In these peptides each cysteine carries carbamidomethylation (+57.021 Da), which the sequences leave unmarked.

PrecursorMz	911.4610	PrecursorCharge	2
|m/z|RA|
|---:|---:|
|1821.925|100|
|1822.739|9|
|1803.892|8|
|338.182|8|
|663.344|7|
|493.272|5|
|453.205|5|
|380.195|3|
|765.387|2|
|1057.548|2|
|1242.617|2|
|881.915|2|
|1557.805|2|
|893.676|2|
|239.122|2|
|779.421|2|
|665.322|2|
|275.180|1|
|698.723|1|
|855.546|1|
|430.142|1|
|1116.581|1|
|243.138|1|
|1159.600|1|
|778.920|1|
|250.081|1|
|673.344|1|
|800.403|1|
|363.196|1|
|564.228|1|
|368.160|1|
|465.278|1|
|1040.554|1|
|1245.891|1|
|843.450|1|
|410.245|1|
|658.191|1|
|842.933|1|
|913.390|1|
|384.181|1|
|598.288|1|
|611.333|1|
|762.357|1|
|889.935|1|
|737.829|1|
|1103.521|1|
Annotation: 338.182 (y2), 380.195 (b3), 453.205 (y3), 465.278 (a4), 493.272 (b4), 663.344 (y5), 665.322 (y12 2+), 765.387 (b7), 800.403 (y6), 842.933 (y15 2+), 1057.548 (y9), 1159.600 (b11), 1242.617 (y11), 1821.925 (precursor)
Sequence: HE(me)VISQGGVTHPIDYR, 80%
Measured neutral mass: 1820.907 Da

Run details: The peptides come from proteins digested with trypsin. Which instrument? timsTOF Pro.